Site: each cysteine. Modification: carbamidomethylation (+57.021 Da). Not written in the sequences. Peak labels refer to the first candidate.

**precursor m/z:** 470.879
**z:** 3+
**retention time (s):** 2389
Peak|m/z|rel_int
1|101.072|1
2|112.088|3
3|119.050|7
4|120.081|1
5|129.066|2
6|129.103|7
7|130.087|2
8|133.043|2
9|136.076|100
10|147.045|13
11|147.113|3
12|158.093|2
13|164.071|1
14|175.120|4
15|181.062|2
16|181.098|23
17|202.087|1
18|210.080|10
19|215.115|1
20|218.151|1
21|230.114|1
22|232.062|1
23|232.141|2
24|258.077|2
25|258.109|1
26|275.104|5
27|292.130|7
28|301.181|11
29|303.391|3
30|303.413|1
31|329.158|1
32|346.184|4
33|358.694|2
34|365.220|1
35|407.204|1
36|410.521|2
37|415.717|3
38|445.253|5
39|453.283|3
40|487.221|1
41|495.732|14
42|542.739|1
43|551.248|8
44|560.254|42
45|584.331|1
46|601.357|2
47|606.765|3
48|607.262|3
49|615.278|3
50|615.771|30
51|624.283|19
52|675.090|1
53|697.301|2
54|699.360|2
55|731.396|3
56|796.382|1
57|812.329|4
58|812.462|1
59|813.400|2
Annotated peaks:
Imm-Q	101.072
Imm-R-NH3	112.088
Imm-C(cam)	133.043
Imm-Y	136.076
y1-NH3	158.093
y1	175.120
y2-NH3	215.115
int. QE-CO	230.114
y2	232.141
int. QE	258.109
b2-NH3	275.104
b2	292.130
y5²⁺	301.181
y3-NH3	329.158
y3	346.184
y6²⁺	358.694
y7-NH3²⁺	407.204
y7²⁺	415.717
y4	445.253
y8-NH3²⁺	487.221
y8²⁺	495.732
y9-H2O²⁺	551.248
y9²⁺	560.254
y5-NH3	584.331
y5	601.357
y10-H2O²⁺	615.278
y10-NH3²⁺	615.771
y10²⁺	624.283
y6-NH3	699.360
y7-NH3	813.400
Candidates, best first: {"YQECNDRVNGR": "99%"}
Modified residues: only the fixed ones
Elemental formula: C55H87N21O21S
Matched intensity: 72%
Precursor neutral mass: 1409.615 Da

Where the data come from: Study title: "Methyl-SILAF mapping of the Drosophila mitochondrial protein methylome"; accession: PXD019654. Taxonomy: Drosophila melanogaster. Protease: trypsin. MS/MS fragmentation: HCD.